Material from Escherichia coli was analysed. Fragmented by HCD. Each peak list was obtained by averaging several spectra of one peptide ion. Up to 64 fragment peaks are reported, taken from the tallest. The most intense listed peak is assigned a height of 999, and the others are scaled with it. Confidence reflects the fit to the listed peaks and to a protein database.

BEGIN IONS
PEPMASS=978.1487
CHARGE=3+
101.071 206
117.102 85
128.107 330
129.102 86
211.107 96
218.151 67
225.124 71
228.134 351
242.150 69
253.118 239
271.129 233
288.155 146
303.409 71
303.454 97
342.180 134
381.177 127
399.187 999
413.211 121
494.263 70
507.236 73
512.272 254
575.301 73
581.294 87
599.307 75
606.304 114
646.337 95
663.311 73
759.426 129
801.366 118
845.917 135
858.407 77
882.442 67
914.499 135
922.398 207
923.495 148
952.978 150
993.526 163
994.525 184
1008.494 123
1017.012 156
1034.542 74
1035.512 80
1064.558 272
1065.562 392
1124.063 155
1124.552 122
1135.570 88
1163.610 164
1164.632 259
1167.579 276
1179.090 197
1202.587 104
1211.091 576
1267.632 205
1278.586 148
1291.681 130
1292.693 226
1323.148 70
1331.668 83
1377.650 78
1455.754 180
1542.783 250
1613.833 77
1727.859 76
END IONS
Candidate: [Acetyl]-IDQLSSDVQTLNAKVDQLSNDVNAM[Oxidation]R (prob. 0.99)
Mods: acetylation on the N-terminus and oxidation on M25
Elemental formula: C120H202N36O47S
Monoisotopic mass: 2931.4244 Da
Intensity explained: 61%
Cleavages seen: 14 of 25
Source protein: Major outer membrane lipoprotein Lpp (lpp, P69776)
Location: 27-52
Protein's organism: Escherichia coli
Peaks accounted for: {"immonium Q": 101.071, "a1": 128.107, "int. VQ": 228.134, "int. QL": 242.150, "b2-H2O": 253.118, "b2": 271.129, "int. LSS": 288.155, "b3-H2O": 381.177, "b3": 399.187, "b4-H2O": 494.263, "y4": 507.236, "b4": 512.272, "b5-H2O": 581.294, "b5": 599.307, "y5": 606.304, "b7": 801.366, "y15++": 845.917, "y8-CH4SO": 858.407, "y8": 922.398, "y17++": 952.978, "y18-NH3++": 1008.494, "y18++": 1017.012, "y20++": 1124.063, "y20++ isotope": 1124.552, "y21-CH4SO++": 1135.570, "y21++": 1167.579, "y22-CH4SO++": 1179.090, "y22-NH3++": 1202.587, "y22++": 1211.091, "y23++": 1267.632, "y11": 1278.586, "y24-NH3++": 1323.148, "y24++": 1331.668, "y12": 1377.650}